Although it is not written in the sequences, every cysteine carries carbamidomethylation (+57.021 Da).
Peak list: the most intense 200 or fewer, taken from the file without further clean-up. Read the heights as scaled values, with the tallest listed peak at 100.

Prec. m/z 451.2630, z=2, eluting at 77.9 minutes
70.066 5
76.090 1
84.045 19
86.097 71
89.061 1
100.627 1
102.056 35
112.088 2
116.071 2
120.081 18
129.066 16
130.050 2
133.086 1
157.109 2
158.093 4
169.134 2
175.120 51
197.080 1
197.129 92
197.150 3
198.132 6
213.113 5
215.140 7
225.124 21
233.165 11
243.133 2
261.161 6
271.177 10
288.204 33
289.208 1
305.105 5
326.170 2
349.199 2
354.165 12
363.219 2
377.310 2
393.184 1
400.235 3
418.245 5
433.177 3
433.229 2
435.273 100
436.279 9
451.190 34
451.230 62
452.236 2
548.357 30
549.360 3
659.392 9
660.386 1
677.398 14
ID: (pyro)-QIEIFLR
Match confidence: almost certain, 99%
Mass error: +5.0 ppm; Share of listed intensity explained: 78%; Bonds covered: 5 of 6; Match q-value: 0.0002; Taxon: Sordaria macrospora; Residues whose order the peaks leave open: Q1-I2
Assigned peaks:
- a1, 84.05
- immonium L/I, 86.10
- immonium E, 102.06
- immonium R-NH3, 112.09
- immonium F, 120.08
- y1-H2O, 157.11
- y1-NH3, 158.09
- y1, 175.12
- a2, 197.13
- a2 iso1, 198.13
- internal-IE-CO, 215.14
- b2, 225.12
- internal-IF-CO, 233.17
- internal-IE, 243.13
- internal-IF, 261.16
- y2-NH3, 271.18
- y2, 288.20
- y2 iso1, 289.21
- a3, 326.17
- b3, 354.17
- y3-NH3, 418.25
- y3, 435.27
- y3 iso1, 436.28
- y4, 548.36
- y4 iso1, 549.36
- y5-H2O, 659.39
- y5, 677.40

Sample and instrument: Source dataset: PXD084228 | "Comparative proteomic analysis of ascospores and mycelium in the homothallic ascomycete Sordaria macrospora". organism=Sordaria macrospora. Experimental condition: genotype: wild type; medium: SWG medium. Digestion of the proteins employed trypsin. Fragmentation by HCD; spectra measured on Q Exactive HF.